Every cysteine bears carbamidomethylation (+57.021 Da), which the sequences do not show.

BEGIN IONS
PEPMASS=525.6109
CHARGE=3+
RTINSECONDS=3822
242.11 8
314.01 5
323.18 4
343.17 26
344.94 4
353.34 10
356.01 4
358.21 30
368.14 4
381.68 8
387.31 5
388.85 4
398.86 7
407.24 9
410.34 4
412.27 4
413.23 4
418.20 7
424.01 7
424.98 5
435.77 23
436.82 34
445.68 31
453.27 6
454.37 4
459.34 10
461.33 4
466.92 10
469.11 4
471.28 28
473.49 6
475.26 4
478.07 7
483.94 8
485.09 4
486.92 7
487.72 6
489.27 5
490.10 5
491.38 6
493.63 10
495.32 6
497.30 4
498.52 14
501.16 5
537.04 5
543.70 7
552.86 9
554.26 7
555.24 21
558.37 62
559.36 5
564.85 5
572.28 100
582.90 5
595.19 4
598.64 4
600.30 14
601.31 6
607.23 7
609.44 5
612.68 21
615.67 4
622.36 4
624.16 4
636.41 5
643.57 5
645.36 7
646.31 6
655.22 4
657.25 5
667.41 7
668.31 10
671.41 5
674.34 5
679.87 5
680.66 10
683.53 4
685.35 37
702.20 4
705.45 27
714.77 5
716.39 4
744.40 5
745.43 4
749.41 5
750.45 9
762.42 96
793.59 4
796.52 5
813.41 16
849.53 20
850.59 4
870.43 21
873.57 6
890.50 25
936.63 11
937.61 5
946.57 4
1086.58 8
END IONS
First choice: SQENILQGFSLPNK
Confidence: 0.99
Alternative assignments: none
Calculated monoisotopic mass: 1573.8100 Da | Error: +0.5 ppm | Backbone bonds with an ion: 8 of 13 | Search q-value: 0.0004 | Observed mass: 1573.811 Da
Peak annotations: {"b6++": 343.17, "y6++": 353.34, "y3+": 358.21, "y7++": 381.68, "b7++": 407.24, "b8++": 435.77, "y8-H2O++": 436.82, "y8++": 445.68, "y4+": 471.28, "b10++": 552.86, "b5-H2O+": 554.26, "b5-NH3+": 555.24, "y5+": 558.37, "y5+ iso1": 559.36, "b5+": 572.28, "b11-H2O++": 600.30, "b6-NH3+": 668.31, "y12++": 680.66, "b6+": 685.35, "y6+": 705.45, "y7+": 762.42, "b7+": 813.41, "b8+": 870.43, "y8+": 890.50}

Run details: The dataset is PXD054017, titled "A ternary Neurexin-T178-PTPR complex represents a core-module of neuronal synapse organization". Species in the dataset: Mus musculus and Rattus norvegicus. Recorded for this sample: material: brain membrane fraction; treatment: affinity purification with anti-TAFA1; method: Orbitrap Elite, CID top10. The digestion used trypsin. Method used for fragmentation: CID. Fragments were measured at unit resolution, so match them within 0.5 m/z.